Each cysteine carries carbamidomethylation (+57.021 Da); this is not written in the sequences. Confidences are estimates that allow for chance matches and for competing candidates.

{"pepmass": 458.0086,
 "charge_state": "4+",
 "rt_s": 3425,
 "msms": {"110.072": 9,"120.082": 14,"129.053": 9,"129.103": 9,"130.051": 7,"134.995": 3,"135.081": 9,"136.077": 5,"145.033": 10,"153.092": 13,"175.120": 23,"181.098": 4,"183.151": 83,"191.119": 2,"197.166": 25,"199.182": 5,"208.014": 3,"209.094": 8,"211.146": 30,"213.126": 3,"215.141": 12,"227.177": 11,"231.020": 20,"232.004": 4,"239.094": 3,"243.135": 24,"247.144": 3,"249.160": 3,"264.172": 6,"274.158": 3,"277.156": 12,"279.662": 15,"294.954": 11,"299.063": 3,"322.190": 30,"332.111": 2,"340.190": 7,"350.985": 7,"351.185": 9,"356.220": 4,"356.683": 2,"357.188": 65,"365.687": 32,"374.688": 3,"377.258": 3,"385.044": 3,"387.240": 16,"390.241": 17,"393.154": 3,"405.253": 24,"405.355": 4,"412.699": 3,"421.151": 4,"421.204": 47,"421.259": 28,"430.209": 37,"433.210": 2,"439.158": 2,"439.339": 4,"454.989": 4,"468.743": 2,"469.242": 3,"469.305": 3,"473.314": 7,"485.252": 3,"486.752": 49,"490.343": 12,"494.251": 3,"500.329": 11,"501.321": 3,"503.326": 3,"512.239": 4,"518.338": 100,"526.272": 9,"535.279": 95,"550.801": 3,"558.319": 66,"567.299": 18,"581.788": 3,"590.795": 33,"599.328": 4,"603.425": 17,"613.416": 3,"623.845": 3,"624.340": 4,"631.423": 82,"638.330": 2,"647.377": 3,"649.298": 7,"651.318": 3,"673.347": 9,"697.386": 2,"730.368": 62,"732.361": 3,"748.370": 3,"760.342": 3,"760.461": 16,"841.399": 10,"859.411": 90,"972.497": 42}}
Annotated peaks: 175.120 (y1), 322.190 (y2), 421.259 (y3), 558.319 (y4), 279.662 (y4++), 673.347 (y5), 730.368 (y6), 365.687 (y6++), 859.411 (y7), 430.209 (y7++), 972.497 (y8), 486.752 (y8++), 535.279 (y9++), 357.188 (y9+++), 405.253 (b3), 518.338 (b4), 631.423 (b5), 760.461 (b6), 356.683 (y6-H2O++), 841.399 (y7-H2O), 421.204 (y7-H2O++), 526.272 (y9-H2O++), 590.795 (y10-H2O++), 274.158 (b2-H2O), 387.240 (b3-H2O), 500.329 (b4-H2O), 613.416 (b5-H2O), 264.172 (a2), 377.258 (a3), 490.343 (a4), 603.425 (a5), 183.151 (internal PL-CO), 199.182 (internal LL-CO), 211.146 (internal PL), 215.141 (internal LE-CO), 227.177 (internal LL), 243.135 (internal LE), 247.144 (internal VF), 249.160 (internal YL-CO), 277.156 (internal YL), 340.190 (internal LEP), 356.220 (internal LLE), 390.241 (internal YLL), 439.158 (internal EGDH), 469.305 (internal LLLE), 503.326 (internal YLLL), 512.239 (internal PLEGD), 649.298 (internal PLEGDH), 110.072 (imm(H)), 120.082 (imm(F)), 136.077 (imm(Y))
Putative peptide: KYLLLEPLEGDHVFR (confident)
Formula: C86H133N21O23
Error: +9.3 ppm
Matched intensity: 83%
Bond coverage: 12 of 14
Protein match: Tribbles homolog 2 (TRIB2, Q92519)
Location: 63-77

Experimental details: Organism: Homo sapiens. How were the ions fragmented? By HCD.